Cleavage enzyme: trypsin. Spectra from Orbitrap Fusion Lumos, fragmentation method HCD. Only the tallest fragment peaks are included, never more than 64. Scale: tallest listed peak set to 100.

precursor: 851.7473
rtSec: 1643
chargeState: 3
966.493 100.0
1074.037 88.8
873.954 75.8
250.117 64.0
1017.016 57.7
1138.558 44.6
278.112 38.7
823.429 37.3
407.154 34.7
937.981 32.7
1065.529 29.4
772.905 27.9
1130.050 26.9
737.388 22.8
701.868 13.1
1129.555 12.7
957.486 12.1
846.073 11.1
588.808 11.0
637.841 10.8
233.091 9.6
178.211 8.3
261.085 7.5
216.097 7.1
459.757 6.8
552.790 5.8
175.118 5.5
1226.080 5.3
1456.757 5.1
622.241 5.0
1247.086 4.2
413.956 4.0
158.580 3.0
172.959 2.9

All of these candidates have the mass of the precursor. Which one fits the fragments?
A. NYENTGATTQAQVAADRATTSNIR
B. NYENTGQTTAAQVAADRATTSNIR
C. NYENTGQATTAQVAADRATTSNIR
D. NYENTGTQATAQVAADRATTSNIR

It is B, NYENTGQTTAAQVAADRATTSNIR. The matched b and y ions number 14 for A, 17 for B, 15 for C and 15 for D.

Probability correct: 0.99
Peak labels: {"y1+ +R": 175.118, "y8++": 459.757, "y10++ +AD": 552.790, "y12++ +VA": 637.841, "y13++ +Q": 701.868, "y14++ +A": 737.388, "y15++ +A": 772.905, "y16++ +T": 823.429, "y17++ +T": 873.954, "y18++ +Q": 937.981, "y19++ +G": 966.493, "y20++ +T": 1017.016, "y21++ +N": 1074.037, "y22++ +E": 1138.558, "b2+ +NY": 278.112, "b3+ +E": 407.154, "b5+ +NT": 622.241, "y19-H2O++": 957.486, "y21-NH3++": 1065.529, "y22-H2O++": 1129.555, "y22-NH3++": 1130.050, "b2-NH3+": 261.085, "a2+": 250.117, "precursor-NH3+++": 846.073, "int NT": 216.097}